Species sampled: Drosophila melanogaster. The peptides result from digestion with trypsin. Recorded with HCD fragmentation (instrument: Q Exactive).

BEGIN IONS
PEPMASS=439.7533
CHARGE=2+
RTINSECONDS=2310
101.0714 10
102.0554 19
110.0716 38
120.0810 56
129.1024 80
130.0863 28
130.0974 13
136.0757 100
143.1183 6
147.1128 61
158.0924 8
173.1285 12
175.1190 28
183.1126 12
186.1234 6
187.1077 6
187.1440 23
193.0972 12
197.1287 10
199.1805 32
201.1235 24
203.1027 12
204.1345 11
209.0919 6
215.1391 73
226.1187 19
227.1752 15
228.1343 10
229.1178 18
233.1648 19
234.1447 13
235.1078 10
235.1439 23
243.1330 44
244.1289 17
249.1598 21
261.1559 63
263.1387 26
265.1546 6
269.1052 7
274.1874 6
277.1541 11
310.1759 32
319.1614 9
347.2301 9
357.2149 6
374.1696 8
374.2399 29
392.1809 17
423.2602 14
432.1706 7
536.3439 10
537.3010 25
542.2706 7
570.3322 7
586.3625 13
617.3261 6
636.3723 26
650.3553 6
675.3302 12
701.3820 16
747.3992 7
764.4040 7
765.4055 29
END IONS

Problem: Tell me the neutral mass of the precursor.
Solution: Taking the proton mass 1.00728 off the m/z and then multiplying by 2 gives 877.492 Da.

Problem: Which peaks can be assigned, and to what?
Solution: y1 = 147.1128 | y2 = 261.1559 | y3 = 374.2399 | y4 = 537.3010 | y5 = 636.3723 | b2 = 243.1330 | y1-H2O = 129.1024 | y1-NH3 = 130.0863 | y2-NH3 = 244.1289 | y3-NH3 = 357.2149 | y5-NH3(2+) = 310.1759 | y6-H2O = 747.3992 | a2 = 215.1391 | int. EV-CO = 201.1235 | int. LN = 228.1343 | int. EV = 229.1178 | int. VY-CO = 235.1439 | int. YL-CO = 249.1598 | int. VY = 263.1387 | int. YL = 277.1541 | int. EVY-H2O = 374.1696 | int. EVY = 392.1809 | immonium E = 102.0554 | immonium Y = 136.0757

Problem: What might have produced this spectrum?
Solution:
  IEVYLNK (very strong)

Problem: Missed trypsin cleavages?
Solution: Missed cleavages: none.

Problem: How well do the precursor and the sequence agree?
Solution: Compared with the calculated m/z (439.7527), the error amounts to +1.3 ppm.

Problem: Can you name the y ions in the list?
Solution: y1, y2, y3, y4 and y5.

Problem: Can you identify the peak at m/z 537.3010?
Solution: You are looking at y4 at m/z 537.3010, which corresponds to the last 4 residues (YLNK), charge 1+.